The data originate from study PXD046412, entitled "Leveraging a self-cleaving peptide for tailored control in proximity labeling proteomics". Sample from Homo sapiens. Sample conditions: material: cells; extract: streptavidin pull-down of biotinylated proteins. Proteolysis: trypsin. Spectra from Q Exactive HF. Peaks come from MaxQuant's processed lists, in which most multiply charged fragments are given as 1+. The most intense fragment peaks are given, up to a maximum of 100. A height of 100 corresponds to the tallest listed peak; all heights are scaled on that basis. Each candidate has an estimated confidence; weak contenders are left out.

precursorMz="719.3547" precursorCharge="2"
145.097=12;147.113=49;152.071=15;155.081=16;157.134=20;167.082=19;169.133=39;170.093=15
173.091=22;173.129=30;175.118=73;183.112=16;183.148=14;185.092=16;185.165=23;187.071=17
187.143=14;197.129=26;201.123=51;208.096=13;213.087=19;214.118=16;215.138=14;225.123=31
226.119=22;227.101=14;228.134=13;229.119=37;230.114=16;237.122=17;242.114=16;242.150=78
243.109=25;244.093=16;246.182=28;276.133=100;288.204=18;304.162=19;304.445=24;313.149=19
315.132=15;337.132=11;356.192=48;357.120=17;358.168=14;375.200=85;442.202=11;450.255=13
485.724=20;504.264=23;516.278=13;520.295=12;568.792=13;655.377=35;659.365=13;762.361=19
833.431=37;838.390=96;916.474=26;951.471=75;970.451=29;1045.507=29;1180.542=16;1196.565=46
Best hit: IQNMLGNYEEVK
Posterior probability: 0.99
Modified residues: none
Formula: C62H100N16O21S
Calculated mass: 1436.6970 Da
Explained intensity: 27%
Cleavages seen: 7 of 11
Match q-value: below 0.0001
From protein: AF4/FMR2 family member 1 (AFF1, P51825)
Protein positions: 57-68
Explained peaks: 147.113 is y1, 246.182 is y2, 504.264 is y4, 838.390 is y7, 951.471 is y8, 1196.565 is y10, 242.150 is b2, 356.192 is b3, 225.123 is b2-NH3